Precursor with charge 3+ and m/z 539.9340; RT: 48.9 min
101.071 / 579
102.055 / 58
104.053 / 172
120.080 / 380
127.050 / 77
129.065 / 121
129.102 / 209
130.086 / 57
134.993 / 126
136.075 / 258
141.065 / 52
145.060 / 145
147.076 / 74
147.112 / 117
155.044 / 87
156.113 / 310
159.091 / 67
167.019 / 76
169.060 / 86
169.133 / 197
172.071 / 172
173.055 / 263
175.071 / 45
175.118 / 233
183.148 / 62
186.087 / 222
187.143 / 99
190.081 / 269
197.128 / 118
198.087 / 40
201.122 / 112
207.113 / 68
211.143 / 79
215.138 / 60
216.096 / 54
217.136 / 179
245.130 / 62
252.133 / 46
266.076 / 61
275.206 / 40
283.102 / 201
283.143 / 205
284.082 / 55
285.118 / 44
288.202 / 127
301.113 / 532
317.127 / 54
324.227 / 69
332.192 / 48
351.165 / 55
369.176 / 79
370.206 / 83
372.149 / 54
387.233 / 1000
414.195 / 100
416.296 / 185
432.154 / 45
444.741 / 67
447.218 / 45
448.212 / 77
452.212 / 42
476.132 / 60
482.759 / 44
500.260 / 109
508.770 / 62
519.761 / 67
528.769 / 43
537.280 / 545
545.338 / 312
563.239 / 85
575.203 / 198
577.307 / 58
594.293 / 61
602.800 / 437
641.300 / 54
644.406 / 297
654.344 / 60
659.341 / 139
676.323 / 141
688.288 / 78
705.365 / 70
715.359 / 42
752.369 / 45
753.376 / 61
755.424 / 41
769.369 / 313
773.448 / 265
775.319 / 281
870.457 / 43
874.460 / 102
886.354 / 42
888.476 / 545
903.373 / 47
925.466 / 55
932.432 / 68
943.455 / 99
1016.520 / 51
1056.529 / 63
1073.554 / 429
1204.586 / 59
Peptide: DGQLMGQDEVEKLR
Est. probability: 99%
Calculated monoisotopic mass: 1616.7828 Da | Measured neutral mass: 1616.780 Da
Fragment assignments:
- Q immonium, 101.071
- E immonium, 102.055
- M immonium, 104.053
- a2, 145.060
- b2-H2O, 155.044
- b2, 173.055
- y1, 175.118
- int(GQ), 186.087
- int(LM-CO), 217.136
- int(LM), 245.130
- b3-H2O, 283.102
- y2, 288.202
- b3, 301.113
- int(MGQ), 317.127
- b4, 414.195
- y3, 416.296
- int(MGQD), 432.154
- y7++, 444.741
- y8-NH3++, 500.260
- y8++, 508.770
- y9-NH3++, 528.769
- y9++, 537.280
- y4, 545.338
- y10-NH3++, 594.293
- y10++, 602.800
- y5, 644.406
- y11++, 659.341
- y6, 773.448
- y7-H2O, 870.457
- y7, 888.476
- y9-NH3, 1056.529
- y9, 1073.554
- y10, 1204.586

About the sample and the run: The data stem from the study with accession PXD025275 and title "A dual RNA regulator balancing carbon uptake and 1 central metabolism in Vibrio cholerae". The sample derives from Vibrio cholerae O1 biovar El Tor str. N16961. The sample: material: cell lysate immunoprecipitate; genotype: wild type with SPA-tagged vcdP over-expression plasmid; treatment: anti-FLAG pull-down; medium: LB; time: mid-log phase. Enzyme used for proteolysis: trypsin. Run on Q Exactive Plus, fragmented with HCD.